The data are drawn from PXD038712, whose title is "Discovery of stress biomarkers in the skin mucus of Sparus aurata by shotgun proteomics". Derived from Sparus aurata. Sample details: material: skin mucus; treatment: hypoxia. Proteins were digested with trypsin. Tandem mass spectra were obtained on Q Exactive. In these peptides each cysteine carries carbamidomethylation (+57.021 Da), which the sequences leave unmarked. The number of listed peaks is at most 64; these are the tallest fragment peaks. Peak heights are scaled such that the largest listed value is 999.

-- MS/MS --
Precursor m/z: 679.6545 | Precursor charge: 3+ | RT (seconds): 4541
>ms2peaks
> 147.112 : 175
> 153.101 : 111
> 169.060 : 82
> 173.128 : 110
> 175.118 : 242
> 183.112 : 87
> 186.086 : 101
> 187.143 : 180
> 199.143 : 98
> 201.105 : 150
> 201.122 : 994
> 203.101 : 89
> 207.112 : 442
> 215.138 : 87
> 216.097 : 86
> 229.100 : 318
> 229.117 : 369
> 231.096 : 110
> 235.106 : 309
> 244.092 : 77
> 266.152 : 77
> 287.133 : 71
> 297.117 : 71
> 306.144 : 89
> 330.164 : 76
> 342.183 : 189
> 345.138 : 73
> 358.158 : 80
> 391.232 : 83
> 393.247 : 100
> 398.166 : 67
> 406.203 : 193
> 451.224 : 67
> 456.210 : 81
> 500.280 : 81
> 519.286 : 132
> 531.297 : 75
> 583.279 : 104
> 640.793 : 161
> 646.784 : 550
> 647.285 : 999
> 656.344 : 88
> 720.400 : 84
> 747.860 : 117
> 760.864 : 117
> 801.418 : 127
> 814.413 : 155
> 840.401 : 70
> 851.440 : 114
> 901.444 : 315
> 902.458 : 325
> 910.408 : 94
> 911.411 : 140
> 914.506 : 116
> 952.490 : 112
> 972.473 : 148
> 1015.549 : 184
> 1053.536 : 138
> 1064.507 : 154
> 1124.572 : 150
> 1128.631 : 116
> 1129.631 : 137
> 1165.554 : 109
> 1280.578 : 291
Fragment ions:
175.118 y1
201.122 a2
229.117 b2
287.133 int(GQT)
330.164 a3
358.158 b3
406.203 y4
451.224 y9++
519.286 y5
583.279 y11++
640.793 y12++
656.344 y6
747.860 y14++
814.413 y8
840.401 y16++
901.444 y9
1064.507 y10
1165.554 y11
Plausible peptides:
#1 DLEGQTIDTYSGTHLGSSR: 99%
PTMs: none
Formula: C84H133N25O34
Calculated mass: 2035.9447 Da
Matched intensity: 32%
Cleavages seen: 12 of 18
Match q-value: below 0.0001
Source protein: Conserved oligomeric Golgi complex subunit 1 (COG1, A0A671UI04)
Location: 451-469
Taxon: Sparus aurata
Precursor neutral mass: 2035.942 Da
Residues whose order the peaks leave open: D1-L2, G4-Q5, T6-I7, G12-T13, G16-S18